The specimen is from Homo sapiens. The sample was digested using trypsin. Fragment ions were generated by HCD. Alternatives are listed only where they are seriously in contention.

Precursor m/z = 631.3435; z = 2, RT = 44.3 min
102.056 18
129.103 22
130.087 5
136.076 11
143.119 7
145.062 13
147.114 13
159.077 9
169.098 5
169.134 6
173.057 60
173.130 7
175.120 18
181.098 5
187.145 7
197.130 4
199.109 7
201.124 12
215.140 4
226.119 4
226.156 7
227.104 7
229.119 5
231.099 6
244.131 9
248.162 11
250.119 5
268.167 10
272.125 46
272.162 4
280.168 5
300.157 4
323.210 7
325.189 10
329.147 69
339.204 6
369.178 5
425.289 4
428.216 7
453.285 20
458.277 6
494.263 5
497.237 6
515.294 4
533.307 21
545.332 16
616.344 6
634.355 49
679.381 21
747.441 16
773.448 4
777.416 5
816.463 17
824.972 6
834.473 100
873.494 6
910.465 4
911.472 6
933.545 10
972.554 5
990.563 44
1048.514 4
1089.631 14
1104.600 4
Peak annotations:
y1 175.12
y5 533.31
y6 634.36
y7 747.44
y8 834.47
y9 933.55
y10 990.56
y11 1089.63
b1 173.06
b2 272.13
b3 329.15
b4 428.22
y4-H2O 458.28
y5-H2O 515.29
y6-H2O 616.34
y8-H2O 816.46
y10-H2O 972.55
b5-H2O 497.24
a1 145.06
a2 244.13
TG internal 159.08
SI-CO internal 173.13
IT-CO internal 187.15
IT-H2O internal 197.13
SI internal 201.12
IT internal 215.14
ITG internal 272.16
immonium E 102.06
Top candidate: [+43.0058]-EVGVSITGTTVR
Confidence: almost certain
Molecular formula: C52H92N16O20
Mass error: +4.0 ppm
Cleavages seen: 8 of 11
Source protein: Titin (TTN, Q8WZ42)
Taxon: Homo sapiens
Stretches of unproven order: G8-V11